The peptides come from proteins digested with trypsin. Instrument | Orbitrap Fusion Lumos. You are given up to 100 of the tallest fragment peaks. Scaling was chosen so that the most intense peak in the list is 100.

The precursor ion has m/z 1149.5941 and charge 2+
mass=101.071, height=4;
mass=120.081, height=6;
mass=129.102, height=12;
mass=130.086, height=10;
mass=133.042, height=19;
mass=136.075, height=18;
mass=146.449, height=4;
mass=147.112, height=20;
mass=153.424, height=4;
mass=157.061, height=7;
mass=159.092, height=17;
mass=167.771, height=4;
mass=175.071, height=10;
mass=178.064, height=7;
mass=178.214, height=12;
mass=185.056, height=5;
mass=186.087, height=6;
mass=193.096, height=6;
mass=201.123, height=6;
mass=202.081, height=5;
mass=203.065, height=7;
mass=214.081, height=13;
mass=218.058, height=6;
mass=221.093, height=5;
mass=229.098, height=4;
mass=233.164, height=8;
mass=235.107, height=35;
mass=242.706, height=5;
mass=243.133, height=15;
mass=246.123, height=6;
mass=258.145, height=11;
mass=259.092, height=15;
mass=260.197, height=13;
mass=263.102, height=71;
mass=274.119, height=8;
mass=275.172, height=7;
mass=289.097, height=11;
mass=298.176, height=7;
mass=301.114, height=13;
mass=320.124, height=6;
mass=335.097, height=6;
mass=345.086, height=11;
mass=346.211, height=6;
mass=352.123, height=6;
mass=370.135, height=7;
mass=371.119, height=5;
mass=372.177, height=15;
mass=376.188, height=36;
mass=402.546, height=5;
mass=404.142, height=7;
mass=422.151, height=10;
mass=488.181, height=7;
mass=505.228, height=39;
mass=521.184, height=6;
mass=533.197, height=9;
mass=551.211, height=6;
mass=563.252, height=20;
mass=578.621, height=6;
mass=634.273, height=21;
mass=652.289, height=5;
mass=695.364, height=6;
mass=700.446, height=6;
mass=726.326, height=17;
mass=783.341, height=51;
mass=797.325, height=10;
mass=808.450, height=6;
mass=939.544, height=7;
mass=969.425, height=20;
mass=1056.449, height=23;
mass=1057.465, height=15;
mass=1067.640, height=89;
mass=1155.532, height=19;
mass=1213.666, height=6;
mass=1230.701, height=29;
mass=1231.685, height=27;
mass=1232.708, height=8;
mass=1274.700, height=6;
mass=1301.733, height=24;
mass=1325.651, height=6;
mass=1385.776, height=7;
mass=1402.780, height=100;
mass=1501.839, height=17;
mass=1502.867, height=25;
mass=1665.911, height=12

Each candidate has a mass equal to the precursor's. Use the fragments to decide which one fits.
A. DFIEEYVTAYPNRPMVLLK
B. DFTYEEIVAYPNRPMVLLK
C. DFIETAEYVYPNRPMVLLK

A

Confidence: 99%
Peak labels:
147.112 → y1
260.197 → y2
700.446 → y6
1067.640 → y9
1230.701 → y10
1301.733 → y11
1402.780 → y12
1501.839 → y13
263.102 → b2
376.188 → b3
505.228 → b4
634.273 → b5
797.325 → b6
129.102 → y1-H2O
130.086 → y1-NH3
1213.666 → y10-NH3
1385.776 → y12-NH3
235.107 → a2
201.123 → internal VT
229.098 → internal PM
243.133 → internal IE
259.092 → internal EE
372.177 → internal IEE
695.364 → internal PNRPMV
120.081 → Imm-F
136.075 → Imm-Y